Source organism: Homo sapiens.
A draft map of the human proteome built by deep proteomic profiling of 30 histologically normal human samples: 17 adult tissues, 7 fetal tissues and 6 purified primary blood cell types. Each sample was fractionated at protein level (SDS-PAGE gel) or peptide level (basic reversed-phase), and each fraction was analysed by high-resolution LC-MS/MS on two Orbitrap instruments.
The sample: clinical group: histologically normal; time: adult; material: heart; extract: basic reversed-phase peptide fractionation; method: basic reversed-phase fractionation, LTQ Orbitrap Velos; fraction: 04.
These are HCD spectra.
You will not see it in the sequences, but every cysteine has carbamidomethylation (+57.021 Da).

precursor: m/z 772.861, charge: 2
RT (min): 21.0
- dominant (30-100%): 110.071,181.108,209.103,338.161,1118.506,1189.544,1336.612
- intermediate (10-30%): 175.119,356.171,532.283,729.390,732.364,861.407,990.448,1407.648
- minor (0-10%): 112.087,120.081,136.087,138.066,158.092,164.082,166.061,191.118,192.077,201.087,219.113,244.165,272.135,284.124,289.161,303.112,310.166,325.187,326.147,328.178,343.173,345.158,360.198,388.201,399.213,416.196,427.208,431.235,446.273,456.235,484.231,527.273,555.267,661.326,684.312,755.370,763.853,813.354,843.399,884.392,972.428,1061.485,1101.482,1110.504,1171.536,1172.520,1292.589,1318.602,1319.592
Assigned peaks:
y1 +R 175.12
y2 +N 289.16
y3 +A 360.20
y4 +A 431.24
y5 +T 532.28
y6 +E 661.33
y7 +A 732.36
y8 +Q[Deamidated] 861.41
y9 +E 990.45
y10 +A 1061.49
y11 +G 1118.51
y12 +A 1189.54
y13 +F 1336.61
y14 +A 1407.65
b2 +HA 209.10
b3 +F 356.17
b4 +A 427.21
b5 +G 484.23
b6 +A 555.27
b7 +E 684.31
b8 +Q[Deamidated] 813.35
b9 +A 884.39
y1-NH3 158.09
y2-NH3 272.14
y3-NH3 343.17
y8-H2O 843.40
y11-NH3 1101.48
y12-H2O 1171.54
y12-NH3 1172.52
y13-H2O 1318.60
y13-NH3 1319.59
b3-H2O 338.16
a2 181.11
a3 328.18
a4 399.21
a5 456.24
a6 527.27
parent-H2O^2+ 763.85
int. AF-CO 191.12
int. AE 201.09
int. AF 219.11
imm H 110.07
imm R-NH3 112.09
imm F 120.08
Peptide call: HAFAGAEQ[Deamidated]AETAANR, probability 0.99
Calculated mass: 1543.7015 Da | Observed mass: 1543.707 Da